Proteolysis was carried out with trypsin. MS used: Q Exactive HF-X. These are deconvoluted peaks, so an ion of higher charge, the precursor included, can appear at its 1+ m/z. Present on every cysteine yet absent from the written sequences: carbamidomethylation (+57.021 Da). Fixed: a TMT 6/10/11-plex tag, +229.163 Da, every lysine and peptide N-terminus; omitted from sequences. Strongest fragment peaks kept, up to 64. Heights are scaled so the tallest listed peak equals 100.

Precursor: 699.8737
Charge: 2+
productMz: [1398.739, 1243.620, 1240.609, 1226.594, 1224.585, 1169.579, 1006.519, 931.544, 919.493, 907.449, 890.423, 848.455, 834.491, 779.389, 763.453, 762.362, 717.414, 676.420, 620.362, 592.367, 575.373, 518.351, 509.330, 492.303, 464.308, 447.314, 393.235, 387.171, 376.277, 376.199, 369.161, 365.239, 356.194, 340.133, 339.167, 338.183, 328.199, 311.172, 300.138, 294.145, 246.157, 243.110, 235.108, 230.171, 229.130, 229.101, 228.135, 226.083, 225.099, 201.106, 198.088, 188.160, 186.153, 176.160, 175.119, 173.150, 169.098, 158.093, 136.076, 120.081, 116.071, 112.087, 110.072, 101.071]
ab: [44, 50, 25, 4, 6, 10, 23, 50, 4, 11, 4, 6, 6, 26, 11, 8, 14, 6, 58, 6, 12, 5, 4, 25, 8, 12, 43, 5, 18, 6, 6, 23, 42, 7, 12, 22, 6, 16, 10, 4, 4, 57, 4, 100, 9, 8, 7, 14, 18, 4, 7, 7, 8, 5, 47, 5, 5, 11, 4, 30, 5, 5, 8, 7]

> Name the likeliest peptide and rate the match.
YVQPMASFAR (0.99)

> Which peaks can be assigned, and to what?
101.071: Q immonium
112.087: R-NH3 immonium
120.081: F immonium
136.076: Y immonium
158.093: y1-NH3
175.119: y1
229.130: y2-NH3
230.171: tag ion
246.157: y2
300.138: internal PMA
365.239: a1
376.199: y3-NH3
387.171: internal PMAS
393.235: b1
464.308: a2
492.303: b2
592.367: a3
620.362: b3
717.414: b4
762.362: y7-NH3
779.389: y7
848.455: b5
890.423: y8-NH3
907.449: y8
919.493: b6
1006.519: b7
1398.739: parent

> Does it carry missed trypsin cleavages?
None were missed.